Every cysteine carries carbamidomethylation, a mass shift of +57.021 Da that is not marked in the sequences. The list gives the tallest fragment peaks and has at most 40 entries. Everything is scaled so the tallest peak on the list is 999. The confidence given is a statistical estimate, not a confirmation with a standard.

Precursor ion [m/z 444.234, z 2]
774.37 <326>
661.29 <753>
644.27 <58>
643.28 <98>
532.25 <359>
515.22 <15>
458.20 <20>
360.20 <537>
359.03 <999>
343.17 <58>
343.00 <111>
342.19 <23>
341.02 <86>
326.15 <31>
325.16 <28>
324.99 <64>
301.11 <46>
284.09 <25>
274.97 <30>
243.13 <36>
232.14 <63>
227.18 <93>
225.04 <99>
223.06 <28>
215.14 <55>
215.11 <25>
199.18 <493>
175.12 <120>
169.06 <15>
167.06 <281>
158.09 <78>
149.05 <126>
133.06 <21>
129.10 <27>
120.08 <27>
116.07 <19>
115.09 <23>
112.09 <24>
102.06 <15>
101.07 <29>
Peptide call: ILEGDQGR
Conf.: confident
Elemental formula: C36H62N12O14
Matched intensity: 61%
Bond coverage: 6 of 7
Protein: Deoxyribose-phosphate aldolase (deoC, A0AAE6IUU8)
Stretches of unproven order: G4-D5
Fragment annotation: 101.07 [immonium Q], 102.06 [immonium E], 112.09 [immonium R-NH3], 158.09 [y1-NH3+], 175.12 [y1+], 199.18 [a2+], 215.11 [y2-NH3+], 215.14 [int LE-CO], 227.18 [b2+], 232.14 [y2+], 243.13 [int LE], 301.11 [int GDQ], 342.19 [y3-H2O+], 343.17 [y3-NH3+], 360.20 [y3+], 458.20 [y4-NH3+], 515.22 [y5-NH3+], 532.25 [y5+], 643.28 [y6-H2O+], 661.29 [y6+], 774.37 [y7+]

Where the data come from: Protein cleavage by trypsin. Source instrument: Q Exactive.